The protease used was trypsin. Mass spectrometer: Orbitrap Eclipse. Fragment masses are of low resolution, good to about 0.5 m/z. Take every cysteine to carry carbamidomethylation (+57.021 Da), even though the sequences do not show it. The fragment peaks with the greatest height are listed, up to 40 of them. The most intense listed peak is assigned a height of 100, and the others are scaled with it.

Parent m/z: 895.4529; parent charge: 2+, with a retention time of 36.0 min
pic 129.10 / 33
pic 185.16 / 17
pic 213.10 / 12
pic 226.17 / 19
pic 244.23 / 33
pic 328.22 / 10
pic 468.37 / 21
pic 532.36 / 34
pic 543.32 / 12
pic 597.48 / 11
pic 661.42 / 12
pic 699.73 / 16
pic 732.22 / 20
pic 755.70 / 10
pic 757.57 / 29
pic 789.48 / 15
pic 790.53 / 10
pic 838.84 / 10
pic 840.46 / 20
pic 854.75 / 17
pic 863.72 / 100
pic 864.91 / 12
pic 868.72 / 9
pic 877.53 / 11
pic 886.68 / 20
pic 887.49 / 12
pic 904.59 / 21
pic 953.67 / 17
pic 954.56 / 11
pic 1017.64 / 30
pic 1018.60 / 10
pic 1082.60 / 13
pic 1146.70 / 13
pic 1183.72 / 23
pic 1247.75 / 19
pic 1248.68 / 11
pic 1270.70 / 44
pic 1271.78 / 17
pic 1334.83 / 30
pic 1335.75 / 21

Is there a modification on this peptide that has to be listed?
The answer is yes: oxidation on M14.

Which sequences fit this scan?
LVDKSTELNEEPLM[+15.9949]R
Confidence: 0.99

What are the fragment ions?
{"y4": 532.36, "y5 +E": 661.42, "y6 +E": 790.53, "y7 +N": 904.59, "y8 +L": 1017.64, "y9 +E": 1146.70, "y10 +T": 1247.75, "y11 +S": 1334.83, "y12(2+) +K": 732.22, "y13(2+) +D": 789.48, "b3 +LVD": 328.22, "b5 +KS": 543.32, "a2": 185.16, "y8 iso1": 1018.60, "y10 iso1": 1248.68, "y11 iso1": 1335.75}

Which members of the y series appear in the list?
y4, y5, y6, y7, y8, y9, y10, y11, y12 and y13.

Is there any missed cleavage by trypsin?
1, located after K4.

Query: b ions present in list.
b3 and b5.

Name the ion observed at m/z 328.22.
For m/z 328.22, the assignment is b3: the first 3 residues (LVD), charge 1+.